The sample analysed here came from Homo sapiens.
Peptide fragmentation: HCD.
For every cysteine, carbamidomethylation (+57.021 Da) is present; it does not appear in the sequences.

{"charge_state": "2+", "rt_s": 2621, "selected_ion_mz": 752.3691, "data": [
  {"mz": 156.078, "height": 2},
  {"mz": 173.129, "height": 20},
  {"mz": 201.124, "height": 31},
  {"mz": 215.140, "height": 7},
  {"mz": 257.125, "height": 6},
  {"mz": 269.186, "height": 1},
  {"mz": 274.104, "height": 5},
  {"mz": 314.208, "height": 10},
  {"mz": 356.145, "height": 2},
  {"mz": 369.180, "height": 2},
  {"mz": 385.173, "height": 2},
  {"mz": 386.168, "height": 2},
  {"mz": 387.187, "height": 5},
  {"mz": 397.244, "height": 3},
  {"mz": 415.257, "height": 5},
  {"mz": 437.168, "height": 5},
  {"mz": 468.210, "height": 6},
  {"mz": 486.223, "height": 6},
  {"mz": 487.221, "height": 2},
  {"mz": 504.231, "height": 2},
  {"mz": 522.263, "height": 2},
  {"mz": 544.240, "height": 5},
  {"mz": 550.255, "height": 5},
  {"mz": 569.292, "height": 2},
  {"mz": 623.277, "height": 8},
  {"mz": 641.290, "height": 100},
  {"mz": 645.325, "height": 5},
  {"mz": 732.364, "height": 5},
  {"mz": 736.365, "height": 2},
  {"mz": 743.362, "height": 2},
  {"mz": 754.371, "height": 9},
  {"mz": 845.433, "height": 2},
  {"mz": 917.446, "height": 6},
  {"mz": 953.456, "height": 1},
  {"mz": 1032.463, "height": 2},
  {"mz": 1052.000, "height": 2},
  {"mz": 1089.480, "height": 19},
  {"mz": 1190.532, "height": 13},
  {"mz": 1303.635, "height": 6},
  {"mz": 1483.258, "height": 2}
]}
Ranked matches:
1) SLLTGDYIPGTETH, near certain, 99%
Formula: C66H102N16O24 | Calculated monoisotopic mass: 1502.7253 Da | Error: -1.1 ppm | Matched intensity: 91% | Cleavages seen: 12 of 13 | Protein match: Mitogen-activated protein kinase kinase kinase 14 (MAP3K14, Q99558) | Taxon: Homo sapiens | Neutral mass: 1502.724 Da | Order not shown by the fragments: S1-L2
Fragment annotation:
- y1, 156.078
- a2, 173.129
- b2, 201.124
- LT internal, 215.140
- y2, 257.125
- TGD internal, 274.104
- b3, 314.208
- PGTE internal, 385.173
- y3, 386.168
- LTGD internal, 387.187
- b4-H2O, 397.244
- b4, 415.257
- TGDY internal, 437.168
- PGTET internal, 486.223
- y4, 487.221
- y5, 544.240
- b6-H2O, 569.292
- y6-H2O, 623.277
- y6, 641.290
- b7-H2O, 732.364
- y7-H2O, 736.365
- precursor-H2O++, 743.362
- y7, 754.371
- b8-H2O, 845.433
- y8, 917.446
- y9, 1032.463
- y10, 1089.480
- y11, 1190.532
- y12, 1303.635